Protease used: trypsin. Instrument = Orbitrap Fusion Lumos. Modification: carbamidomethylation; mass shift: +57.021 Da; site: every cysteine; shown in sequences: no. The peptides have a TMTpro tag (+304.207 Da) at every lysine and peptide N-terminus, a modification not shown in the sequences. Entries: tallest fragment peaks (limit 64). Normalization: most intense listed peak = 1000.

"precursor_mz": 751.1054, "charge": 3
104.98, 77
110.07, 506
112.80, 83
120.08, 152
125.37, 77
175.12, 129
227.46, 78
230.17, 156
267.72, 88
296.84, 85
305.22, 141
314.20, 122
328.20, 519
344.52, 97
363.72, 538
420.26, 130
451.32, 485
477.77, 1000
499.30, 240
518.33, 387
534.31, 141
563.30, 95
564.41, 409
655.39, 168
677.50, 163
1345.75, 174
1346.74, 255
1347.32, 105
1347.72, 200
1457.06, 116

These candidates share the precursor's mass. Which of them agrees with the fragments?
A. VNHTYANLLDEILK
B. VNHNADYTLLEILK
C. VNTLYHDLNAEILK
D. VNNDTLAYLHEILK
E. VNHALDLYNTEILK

E fits best. Tally of matched b and y ions: 6 for A, 6 for B, 4 for C, 4 for D and 10 for E.

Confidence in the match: confident
Ions assigned:
y_1	451.32
y_2	564.41
y_3	677.50
b_2	518.33
b_3	655.39
b_3^2	328.20
b_4^2	363.72
b_5^2	420.26
b_6^2	477.77
b_7^2	534.31
imm H	110.07
cleaved tag	305.22